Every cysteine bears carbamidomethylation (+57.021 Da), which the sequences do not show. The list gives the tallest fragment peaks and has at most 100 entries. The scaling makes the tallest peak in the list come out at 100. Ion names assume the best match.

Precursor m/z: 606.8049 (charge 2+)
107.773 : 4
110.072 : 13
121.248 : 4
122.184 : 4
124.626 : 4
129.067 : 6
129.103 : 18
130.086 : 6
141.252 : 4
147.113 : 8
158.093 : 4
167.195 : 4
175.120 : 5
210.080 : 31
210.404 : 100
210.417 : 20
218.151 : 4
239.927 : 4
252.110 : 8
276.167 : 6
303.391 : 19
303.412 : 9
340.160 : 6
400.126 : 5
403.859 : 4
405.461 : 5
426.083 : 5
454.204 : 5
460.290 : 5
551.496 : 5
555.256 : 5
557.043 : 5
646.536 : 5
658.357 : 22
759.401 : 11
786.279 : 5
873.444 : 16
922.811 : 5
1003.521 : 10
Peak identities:
m/z 175.120: y1
m/z 276.167: y2
m/z 658.357: y6
m/z 759.401: y7
m/z 873.444: y8
m/z 340.160: b3
m/z 454.204: b4
m/z 555.256: b5
m/z 158.093: y1-NH3
m/z 110.072: imm(H)
Top candidate: TTHNTPGVETR
Confidence in the match: 99%
Modified residues: none; Chemical formula: C49H81N17O19; Calculated mass: 1211.5895 Da; Precursor error: +4.8 ppm; Bonds covered: 5 of 10; Observed mass: 1211.595 Da; Residues whose order the peaks leave open: T1-H3, P6-E9

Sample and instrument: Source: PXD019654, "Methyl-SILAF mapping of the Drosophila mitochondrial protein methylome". Taxon: Drosophila melanogaster. Cleavage enzyme: trypsin. Ions fragmented via HCD.